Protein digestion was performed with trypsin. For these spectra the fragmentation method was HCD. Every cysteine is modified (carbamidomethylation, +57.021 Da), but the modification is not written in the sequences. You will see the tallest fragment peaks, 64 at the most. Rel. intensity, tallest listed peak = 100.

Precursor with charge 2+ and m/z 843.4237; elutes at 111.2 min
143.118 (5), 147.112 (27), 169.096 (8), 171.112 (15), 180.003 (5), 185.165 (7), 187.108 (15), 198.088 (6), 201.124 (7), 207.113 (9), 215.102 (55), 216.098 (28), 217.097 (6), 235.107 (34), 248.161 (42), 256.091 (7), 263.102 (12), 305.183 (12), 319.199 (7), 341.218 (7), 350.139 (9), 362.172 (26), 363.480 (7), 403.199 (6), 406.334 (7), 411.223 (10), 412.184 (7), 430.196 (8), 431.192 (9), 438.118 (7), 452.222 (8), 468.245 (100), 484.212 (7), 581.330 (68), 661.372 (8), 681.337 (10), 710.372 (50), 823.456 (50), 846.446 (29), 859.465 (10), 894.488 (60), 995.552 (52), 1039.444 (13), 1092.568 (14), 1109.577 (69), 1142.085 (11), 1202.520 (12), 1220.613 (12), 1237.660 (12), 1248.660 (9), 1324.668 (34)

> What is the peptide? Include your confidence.
VDFSQNTALEIGYTK (0.99)

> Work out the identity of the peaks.
143.118 -> int IG-CO, 147.112 -> y1+, 171.112 -> int IG, 187.108 -> a2+, 198.088 -> int SQ-H2O, 207.113 -> int FS-CO, 215.102 -> b2+, 216.098 -> int SQ, 217.097 -> int FS-H2O, 235.107 -> int FS, 248.161 -> y2+, 263.102 -> int DF, 362.172 -> b3+, 411.223 -> y3+, 431.192 -> b4-H2O+, 468.245 -> y4+, 581.330 -> y5+, 710.372 -> y6+, 823.456 -> y7+, 894.488 -> y8+, 995.552 -> y9+, 1092.568 -> y10-NH3+, 1109.577 -> y10+, 1220.613 -> y11-NH3+, 1324.668 -> y12+